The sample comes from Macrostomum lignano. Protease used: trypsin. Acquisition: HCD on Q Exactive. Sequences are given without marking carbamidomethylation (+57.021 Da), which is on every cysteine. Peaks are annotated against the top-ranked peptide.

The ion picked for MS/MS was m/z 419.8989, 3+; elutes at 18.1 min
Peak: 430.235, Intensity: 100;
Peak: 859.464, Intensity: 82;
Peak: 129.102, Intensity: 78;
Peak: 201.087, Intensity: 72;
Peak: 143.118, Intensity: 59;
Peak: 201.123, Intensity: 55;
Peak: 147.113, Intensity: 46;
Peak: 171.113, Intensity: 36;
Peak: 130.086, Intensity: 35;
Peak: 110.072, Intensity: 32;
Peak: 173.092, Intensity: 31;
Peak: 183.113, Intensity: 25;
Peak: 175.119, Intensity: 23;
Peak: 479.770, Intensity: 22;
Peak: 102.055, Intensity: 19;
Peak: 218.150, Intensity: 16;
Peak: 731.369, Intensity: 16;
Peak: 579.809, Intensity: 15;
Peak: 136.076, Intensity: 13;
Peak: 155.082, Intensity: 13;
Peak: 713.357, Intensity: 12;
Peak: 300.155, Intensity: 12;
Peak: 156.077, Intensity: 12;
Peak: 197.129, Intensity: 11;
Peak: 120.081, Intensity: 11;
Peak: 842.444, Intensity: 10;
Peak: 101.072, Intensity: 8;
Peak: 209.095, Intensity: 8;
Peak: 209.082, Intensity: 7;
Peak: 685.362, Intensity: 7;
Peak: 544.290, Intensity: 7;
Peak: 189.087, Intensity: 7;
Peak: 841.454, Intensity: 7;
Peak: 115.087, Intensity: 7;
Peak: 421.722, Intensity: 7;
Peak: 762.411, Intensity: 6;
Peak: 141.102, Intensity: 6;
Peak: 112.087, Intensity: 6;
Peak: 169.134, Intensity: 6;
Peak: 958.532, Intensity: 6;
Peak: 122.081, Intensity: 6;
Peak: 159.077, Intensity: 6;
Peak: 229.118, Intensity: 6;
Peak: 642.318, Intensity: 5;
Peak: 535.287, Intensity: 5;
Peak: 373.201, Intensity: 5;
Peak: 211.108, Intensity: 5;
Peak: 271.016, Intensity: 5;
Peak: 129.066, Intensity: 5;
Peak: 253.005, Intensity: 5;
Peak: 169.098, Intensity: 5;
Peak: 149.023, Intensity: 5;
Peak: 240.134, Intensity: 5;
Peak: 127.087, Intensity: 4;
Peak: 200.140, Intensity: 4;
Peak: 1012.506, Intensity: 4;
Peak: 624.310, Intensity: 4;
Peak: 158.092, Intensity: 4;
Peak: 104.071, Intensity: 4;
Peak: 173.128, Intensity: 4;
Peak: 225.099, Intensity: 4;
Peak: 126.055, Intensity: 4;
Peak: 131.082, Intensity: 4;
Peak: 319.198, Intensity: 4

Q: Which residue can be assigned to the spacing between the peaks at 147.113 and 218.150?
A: The distance between the peaks is 71.037, which fits the residue mass of alanine (A), 71.037.

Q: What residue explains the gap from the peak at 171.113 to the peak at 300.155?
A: The peaks are 129.042 apart, matching glutamate (E) with residue mass 129.043.

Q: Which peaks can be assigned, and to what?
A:
102.06  imm. E
112.09  imm. R-NH3
127.09  internal-PG-CO
129.10  y1-H2O+
130.09  y1-NH3+
143.12  a2+
147.11  y1+
155.08  internal-PG
169.13  internal-VP-CO
171.11  b2+
173.09  internal-TA
197.13  internal-VP
200.14  y2-H2O+
201.09  internal-AE
201.12  y2-NH3+
211.11  internal-EV-H2O
218.15  y2+
229.12  internal-EV
300.16  b3+
319.20  y3+
421.72  y8-NH3++
430.24  y8++
479.77  y9++
535.29  b6-H2O+
544.29  y10++
579.81  y11++
642.32  internal-PGRETT
762.41  y7+
841.45  y8-H2O+
842.44  y8-NH3+
859.46  y8+
958.53  y9+

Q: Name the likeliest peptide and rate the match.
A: VAEVPGRETTAK (99%)